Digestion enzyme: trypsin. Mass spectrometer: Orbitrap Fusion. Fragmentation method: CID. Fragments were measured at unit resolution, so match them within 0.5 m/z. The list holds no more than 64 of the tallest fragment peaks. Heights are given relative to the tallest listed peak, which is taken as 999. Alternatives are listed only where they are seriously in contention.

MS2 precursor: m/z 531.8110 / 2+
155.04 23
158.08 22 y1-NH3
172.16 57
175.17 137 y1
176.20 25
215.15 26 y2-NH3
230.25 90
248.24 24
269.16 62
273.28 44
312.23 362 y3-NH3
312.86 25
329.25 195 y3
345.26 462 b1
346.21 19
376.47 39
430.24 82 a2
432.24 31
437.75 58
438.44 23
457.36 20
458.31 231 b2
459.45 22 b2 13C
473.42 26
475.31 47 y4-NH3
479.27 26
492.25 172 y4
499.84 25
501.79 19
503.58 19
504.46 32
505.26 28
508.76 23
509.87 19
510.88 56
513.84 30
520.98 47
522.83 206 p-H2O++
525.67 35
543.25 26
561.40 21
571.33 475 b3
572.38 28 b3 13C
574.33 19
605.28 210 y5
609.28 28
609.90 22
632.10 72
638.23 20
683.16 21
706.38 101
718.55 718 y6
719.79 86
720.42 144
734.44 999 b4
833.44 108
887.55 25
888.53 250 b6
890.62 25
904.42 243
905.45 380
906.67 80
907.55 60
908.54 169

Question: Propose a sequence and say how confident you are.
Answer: (+229.16)-DILYPGR 0.98